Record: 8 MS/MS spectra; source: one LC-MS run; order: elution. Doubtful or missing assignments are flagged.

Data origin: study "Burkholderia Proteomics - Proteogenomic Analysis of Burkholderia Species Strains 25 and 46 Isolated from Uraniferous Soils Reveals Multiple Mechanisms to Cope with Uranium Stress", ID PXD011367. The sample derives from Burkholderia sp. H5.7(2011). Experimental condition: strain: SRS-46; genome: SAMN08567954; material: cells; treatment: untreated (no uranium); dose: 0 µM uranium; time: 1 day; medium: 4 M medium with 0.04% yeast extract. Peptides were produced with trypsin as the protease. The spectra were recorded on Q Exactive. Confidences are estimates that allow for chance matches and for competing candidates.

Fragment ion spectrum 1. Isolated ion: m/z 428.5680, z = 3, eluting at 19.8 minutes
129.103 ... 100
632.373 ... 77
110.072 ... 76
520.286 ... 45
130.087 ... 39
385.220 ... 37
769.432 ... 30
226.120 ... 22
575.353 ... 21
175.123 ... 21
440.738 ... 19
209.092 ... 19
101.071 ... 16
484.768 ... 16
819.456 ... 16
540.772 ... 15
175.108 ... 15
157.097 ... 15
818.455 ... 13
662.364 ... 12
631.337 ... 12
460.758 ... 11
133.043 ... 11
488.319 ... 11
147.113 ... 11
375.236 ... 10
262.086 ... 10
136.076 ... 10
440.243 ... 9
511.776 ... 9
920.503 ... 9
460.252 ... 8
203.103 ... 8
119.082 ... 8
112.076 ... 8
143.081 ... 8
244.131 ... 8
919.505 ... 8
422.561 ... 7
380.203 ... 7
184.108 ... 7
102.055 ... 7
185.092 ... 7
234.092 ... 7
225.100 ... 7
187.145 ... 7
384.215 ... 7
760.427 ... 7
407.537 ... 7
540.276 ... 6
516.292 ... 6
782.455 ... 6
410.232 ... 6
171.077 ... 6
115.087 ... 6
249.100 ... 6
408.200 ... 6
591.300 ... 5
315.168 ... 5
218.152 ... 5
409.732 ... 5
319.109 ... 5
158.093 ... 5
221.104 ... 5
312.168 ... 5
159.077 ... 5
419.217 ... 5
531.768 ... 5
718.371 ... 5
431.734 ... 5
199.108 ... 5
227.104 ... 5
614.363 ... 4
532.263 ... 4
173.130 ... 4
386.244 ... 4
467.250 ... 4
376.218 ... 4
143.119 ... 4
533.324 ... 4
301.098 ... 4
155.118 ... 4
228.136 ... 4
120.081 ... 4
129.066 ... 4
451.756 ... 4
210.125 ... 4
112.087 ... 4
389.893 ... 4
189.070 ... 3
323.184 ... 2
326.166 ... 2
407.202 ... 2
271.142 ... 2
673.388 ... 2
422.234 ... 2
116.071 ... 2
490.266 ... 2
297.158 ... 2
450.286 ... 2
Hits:
  DKAAQHGSLSIR isolated at M+1 (99%)
Matched peaks:
m/z 632.37: y6
m/z 110.07: imm(H)
m/z 520.29: y10^2+
m/z 385.22: y7^2+
m/z 769.43: y7
m/z 226.12: b2-H2O
m/z 575.35: y5
m/z 440.74: y8-NH3^2+
m/z 101.07: imm(Q)
m/z 484.77: y9^2+
m/z 488.32: y4
m/z 375.24: y3
m/z 440.24: y8-H2O^2+
m/z 511.78: y10-NH3^2+
m/z 143.08: int(AA)
m/z 244.13: b2
m/z 422.56: precursor-NH3^3+
m/z 185.09: b4-NH3^2+
m/z 115.09: int(AA-CO)
m/z 408.20: int(AAQH)
m/z 315.17: b3
m/z 158.09: y1-NH3
m/z 227.10: b2-NH3
m/z 614.36: y6-H2O
m/z 376.22: y7-H2O^2+
m/z 112.09: imm(R-NH3)
m/z 389.89: y11^3+
m/z 326.17: b6^2+
m/z 271.14: int(AAQ)
m/z 422.23: precursor-H2O^3+
m/z 297.16: b3-H2O

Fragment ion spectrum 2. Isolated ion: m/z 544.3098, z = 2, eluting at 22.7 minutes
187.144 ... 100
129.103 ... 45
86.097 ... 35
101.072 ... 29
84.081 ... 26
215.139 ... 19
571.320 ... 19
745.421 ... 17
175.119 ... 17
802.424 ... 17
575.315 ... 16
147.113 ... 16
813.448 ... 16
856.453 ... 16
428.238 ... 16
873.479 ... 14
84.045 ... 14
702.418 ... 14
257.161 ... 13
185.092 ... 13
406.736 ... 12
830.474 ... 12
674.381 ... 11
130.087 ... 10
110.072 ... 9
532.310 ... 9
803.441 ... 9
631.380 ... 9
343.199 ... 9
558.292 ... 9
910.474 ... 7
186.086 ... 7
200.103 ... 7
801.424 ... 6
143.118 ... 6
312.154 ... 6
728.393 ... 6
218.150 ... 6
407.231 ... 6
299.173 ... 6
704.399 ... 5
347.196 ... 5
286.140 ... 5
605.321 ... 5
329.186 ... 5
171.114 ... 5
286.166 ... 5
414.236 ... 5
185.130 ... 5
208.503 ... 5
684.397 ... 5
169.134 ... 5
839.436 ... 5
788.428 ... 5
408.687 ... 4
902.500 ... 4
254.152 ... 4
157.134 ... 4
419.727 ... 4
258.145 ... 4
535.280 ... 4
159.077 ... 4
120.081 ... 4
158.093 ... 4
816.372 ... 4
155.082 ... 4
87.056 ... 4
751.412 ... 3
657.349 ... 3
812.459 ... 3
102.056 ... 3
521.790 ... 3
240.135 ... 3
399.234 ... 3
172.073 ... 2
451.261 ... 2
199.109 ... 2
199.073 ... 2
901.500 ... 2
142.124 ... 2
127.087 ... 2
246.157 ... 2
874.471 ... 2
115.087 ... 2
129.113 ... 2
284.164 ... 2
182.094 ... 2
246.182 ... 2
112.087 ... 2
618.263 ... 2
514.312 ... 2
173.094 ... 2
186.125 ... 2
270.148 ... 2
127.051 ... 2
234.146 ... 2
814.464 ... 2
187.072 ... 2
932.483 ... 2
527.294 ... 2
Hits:
  TIQAVGK[+43.0058]EAK (90%)
Matched peaks:
m/z 187.14: a2
m/z 129.10: y1-H2O
m/z 86.10: imm(L/I)
m/z 101.07: imm(Q)
m/z 84.08: imm(K-NH3)
m/z 215.14: b2
m/z 745.42: y7
m/z 575.32: y5
m/z 147.11: y1
m/z 856.45: y8-NH3
m/z 428.24: y8-H2O^2+
m/z 873.48: y8
m/z 84.05: imm(E-H2O)
m/z 674.38: y6
m/z 130.09: y1-NH3
m/z 343.20: b3
m/z 558.29: y5-NH3
m/z 728.39: y7-NH3
m/z 218.15: y2
m/z 299.17: int(QAV)
m/z 347.20: y3
m/z 329.19: y3-H2O
m/z 414.24: b4
m/z 102.06: imm(E)
m/z 399.23: int(AVGK[+43.0058])

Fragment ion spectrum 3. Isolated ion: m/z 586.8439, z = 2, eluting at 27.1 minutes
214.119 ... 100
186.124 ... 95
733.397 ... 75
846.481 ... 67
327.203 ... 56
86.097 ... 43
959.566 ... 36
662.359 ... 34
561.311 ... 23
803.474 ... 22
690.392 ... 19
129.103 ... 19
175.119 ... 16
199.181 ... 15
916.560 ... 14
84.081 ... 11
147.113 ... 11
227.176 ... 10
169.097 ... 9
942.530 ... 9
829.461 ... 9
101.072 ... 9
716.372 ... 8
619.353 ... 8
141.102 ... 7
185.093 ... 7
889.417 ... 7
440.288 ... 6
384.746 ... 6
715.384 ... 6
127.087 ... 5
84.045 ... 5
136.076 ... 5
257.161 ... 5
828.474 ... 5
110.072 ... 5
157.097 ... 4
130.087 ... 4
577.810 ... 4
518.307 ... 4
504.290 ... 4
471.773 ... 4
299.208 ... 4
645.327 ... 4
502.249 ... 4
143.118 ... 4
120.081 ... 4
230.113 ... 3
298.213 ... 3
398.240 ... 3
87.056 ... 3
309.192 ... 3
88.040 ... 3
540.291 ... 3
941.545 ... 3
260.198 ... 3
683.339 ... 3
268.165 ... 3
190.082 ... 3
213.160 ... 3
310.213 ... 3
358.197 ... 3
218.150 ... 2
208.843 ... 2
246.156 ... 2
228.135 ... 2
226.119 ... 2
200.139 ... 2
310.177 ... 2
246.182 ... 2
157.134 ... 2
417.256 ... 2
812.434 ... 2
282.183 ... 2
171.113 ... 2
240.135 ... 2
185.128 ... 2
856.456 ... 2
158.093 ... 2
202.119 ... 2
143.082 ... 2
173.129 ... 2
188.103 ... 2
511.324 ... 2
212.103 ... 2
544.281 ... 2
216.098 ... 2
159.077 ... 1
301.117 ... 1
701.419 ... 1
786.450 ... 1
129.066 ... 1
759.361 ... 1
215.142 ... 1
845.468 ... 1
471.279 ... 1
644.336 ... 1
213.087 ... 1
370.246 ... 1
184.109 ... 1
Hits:
  NVIIATGSK[+43.0058]AR (90%)
Matched peaks:
m/z 214.12: b2
m/z 186.12: a2
m/z 733.40: y7
m/z 846.48: y8
m/z 327.20: b3
m/z 86.10: imm(L/I)
m/z 959.57: y9
m/z 662.36: y6
m/z 561.31: y5
m/z 175.12: y1
m/z 199.18: int(II-CO)
m/z 227.18: int(II)
m/z 942.53: y9-NH3
m/z 829.46: y8-NH3
m/z 716.37: y7-NH3
m/z 440.29: b4
m/z 715.38: y7-H2O
m/z 828.47: y8-H2O
m/z 504.29: y4
m/z 471.77: y9-NH3^2+
m/z 299.21: a3
m/z 645.33: y6-NH3
m/z 230.11: int(ATG)
m/z 298.21: int(IIA)
m/z 87.06: a1
m/z 309.19: b3-H2O
m/z 213.16: int(VI)
m/z 358.20: y7-H2O^2+
m/z 246.16: y2
m/z 310.18: b3-NH3
m/z 157.13: int(IA-CO)
m/z 417.26: y3
m/z 185.13: int(IA)
m/z 158.09: y1-NH3
m/z 511.32: b5
m/z 212.10: int(ATG-H2O)
m/z 544.28: y5-NH3
m/z 159.08: int(TG)
m/z 471.28: y9-H2O^2+

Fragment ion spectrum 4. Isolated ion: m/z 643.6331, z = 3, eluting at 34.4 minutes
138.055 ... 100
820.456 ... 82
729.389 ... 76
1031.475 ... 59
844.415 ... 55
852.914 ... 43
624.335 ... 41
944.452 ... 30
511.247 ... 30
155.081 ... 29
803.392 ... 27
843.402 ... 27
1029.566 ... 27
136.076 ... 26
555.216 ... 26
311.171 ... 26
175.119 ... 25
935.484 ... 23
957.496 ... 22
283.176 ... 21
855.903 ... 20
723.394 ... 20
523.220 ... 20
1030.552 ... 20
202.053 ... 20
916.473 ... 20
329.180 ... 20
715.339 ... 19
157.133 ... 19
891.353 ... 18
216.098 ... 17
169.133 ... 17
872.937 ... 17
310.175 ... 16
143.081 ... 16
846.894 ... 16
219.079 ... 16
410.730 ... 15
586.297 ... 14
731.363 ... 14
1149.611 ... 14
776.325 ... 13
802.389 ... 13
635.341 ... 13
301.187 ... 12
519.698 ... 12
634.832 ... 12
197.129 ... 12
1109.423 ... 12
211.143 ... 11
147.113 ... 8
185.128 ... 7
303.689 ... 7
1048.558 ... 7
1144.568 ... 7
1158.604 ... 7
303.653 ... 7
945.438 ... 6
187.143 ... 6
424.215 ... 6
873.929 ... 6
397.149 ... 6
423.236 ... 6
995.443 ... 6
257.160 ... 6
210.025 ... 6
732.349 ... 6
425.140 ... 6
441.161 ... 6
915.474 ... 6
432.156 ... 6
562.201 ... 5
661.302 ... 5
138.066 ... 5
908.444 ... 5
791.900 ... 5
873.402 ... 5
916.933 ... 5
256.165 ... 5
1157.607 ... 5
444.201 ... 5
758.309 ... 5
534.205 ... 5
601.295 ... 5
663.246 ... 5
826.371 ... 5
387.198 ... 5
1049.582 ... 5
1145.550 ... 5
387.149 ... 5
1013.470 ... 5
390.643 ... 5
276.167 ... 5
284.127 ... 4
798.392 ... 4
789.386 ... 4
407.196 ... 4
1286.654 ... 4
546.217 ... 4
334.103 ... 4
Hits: not identified

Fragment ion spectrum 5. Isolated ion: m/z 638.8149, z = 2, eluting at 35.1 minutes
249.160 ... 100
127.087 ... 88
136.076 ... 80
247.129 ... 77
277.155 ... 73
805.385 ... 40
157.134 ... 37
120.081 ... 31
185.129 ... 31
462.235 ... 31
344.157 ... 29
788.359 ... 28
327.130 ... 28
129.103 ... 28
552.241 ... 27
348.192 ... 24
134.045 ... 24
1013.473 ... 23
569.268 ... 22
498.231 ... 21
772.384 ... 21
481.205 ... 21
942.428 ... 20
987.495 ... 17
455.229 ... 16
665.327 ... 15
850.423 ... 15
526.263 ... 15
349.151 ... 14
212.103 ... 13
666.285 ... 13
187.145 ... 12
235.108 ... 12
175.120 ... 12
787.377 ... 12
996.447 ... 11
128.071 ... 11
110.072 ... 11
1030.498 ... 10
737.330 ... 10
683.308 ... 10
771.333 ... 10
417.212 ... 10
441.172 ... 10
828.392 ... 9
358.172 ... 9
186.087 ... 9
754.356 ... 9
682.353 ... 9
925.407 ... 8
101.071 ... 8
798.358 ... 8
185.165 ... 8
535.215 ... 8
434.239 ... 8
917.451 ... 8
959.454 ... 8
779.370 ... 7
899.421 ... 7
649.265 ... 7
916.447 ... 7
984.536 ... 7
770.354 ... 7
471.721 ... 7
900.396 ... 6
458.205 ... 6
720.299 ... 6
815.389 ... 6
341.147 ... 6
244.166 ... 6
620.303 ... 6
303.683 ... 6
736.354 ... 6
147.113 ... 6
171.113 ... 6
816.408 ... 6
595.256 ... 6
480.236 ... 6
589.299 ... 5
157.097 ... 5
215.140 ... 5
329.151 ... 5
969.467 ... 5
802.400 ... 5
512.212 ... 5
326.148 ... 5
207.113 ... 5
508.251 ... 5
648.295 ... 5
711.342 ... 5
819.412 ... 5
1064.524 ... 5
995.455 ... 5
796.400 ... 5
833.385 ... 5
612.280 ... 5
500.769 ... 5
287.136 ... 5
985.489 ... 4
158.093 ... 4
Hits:
  LYANPNDK[+43.0058]ALD (90%)
Matched peaks:
m/z 249.16: a2
m/z 136.08: imm(Y)
m/z 247.13: y2
m/z 277.16: b2
m/z 462.24: b4
m/z 788.36: b7
m/z 327.13: int(PND)
m/z 348.19: b3
m/z 134.05: y1
m/z 1013.47: b9-NH3
m/z 569.27: int(PNDK[+43.0058]A)
m/z 498.23: int(PNDK[+43.0058])
m/z 942.43: b8-NH3
m/z 349.15: int(YAN)
m/z 1030.50: b9
m/z 771.33: b7-NH3
m/z 441.17: int(NPND)
m/z 358.17: int(DK[+43.0058]A)
m/z 682.35: int(PNDK[+43.0058]AL)
m/z 798.36: y7-NH3
m/z 434.24: a4
m/z 959.45: b8
m/z 770.35: b7-H2O
m/z 471.72: b8-NH3^2+
m/z 815.39: y7
m/z 480.24: b8^2+
m/z 326.15: int(NPN)

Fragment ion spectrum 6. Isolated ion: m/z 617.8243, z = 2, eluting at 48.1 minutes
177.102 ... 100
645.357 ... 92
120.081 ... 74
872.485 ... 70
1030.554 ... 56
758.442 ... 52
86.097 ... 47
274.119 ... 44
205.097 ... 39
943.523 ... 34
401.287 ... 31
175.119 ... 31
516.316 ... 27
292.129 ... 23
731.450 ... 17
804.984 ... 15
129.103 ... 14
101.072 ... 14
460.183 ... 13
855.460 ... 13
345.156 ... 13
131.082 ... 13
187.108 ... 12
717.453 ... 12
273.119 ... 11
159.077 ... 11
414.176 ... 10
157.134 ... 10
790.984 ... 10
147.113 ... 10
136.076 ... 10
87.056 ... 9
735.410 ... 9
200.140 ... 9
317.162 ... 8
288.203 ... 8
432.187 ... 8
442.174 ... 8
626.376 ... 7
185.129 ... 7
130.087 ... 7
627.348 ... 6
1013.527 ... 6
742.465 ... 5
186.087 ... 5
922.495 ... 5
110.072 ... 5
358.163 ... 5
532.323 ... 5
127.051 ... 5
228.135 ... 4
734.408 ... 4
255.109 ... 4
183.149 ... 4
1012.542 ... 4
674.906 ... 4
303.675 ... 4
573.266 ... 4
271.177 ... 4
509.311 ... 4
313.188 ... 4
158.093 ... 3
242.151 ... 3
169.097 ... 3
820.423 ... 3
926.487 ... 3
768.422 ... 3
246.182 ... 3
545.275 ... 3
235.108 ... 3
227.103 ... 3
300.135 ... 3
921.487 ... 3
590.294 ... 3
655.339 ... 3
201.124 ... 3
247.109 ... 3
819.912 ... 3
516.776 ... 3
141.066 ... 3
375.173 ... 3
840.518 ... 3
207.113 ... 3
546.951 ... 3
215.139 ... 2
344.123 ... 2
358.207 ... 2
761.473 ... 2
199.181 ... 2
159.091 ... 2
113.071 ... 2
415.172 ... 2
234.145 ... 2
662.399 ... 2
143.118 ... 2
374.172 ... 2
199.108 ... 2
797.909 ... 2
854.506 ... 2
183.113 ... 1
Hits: no peptide assigned

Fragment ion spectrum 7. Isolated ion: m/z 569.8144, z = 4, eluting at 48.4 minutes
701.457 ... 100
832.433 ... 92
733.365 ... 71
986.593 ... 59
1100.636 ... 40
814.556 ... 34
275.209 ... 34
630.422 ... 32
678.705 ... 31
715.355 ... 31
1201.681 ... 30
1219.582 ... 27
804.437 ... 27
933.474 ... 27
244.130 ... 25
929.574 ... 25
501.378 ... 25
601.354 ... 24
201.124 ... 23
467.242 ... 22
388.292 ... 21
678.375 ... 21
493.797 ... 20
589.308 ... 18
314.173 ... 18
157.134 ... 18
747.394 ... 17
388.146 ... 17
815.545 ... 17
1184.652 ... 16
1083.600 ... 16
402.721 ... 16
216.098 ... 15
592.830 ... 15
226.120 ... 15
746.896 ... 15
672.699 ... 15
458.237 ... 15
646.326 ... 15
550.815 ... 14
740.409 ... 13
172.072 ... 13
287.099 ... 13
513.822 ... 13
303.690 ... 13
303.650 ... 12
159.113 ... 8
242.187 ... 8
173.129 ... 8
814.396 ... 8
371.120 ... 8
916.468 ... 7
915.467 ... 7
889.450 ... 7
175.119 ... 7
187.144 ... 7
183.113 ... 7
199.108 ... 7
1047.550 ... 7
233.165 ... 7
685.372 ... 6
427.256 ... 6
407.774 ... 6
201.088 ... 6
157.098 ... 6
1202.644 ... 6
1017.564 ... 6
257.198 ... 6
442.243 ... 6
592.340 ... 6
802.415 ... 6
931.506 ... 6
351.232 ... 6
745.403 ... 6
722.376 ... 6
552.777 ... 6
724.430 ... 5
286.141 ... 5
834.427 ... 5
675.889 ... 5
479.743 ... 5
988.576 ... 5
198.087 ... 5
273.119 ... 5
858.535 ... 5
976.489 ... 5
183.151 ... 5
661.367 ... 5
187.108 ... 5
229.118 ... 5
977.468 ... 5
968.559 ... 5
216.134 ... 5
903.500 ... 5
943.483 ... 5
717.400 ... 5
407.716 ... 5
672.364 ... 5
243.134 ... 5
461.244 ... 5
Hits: no confident match

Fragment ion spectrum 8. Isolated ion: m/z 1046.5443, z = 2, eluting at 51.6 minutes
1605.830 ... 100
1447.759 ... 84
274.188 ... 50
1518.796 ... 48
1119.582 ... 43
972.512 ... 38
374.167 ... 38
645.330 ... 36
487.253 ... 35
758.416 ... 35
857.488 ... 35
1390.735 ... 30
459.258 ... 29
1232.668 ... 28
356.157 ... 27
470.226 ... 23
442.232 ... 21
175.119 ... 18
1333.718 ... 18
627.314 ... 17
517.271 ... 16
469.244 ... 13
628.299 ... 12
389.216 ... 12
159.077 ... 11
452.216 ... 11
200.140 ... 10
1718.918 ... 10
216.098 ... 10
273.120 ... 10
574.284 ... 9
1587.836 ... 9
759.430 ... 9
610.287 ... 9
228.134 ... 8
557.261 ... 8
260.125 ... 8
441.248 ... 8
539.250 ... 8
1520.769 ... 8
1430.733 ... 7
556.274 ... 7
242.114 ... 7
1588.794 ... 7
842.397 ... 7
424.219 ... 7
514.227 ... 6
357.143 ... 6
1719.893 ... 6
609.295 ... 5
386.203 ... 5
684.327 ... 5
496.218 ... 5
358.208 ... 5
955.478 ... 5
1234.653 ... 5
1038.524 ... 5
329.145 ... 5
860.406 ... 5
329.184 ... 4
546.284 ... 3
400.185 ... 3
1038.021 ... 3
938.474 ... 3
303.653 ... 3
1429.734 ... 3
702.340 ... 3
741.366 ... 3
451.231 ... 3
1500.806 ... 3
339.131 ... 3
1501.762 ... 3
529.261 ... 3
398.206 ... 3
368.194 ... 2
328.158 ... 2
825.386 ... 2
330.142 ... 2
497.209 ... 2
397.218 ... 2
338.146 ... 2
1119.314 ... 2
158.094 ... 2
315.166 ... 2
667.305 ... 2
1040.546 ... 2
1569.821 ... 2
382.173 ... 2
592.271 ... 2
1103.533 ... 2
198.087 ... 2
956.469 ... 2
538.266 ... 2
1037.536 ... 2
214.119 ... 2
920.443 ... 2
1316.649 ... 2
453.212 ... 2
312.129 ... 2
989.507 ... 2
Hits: no peptide assigned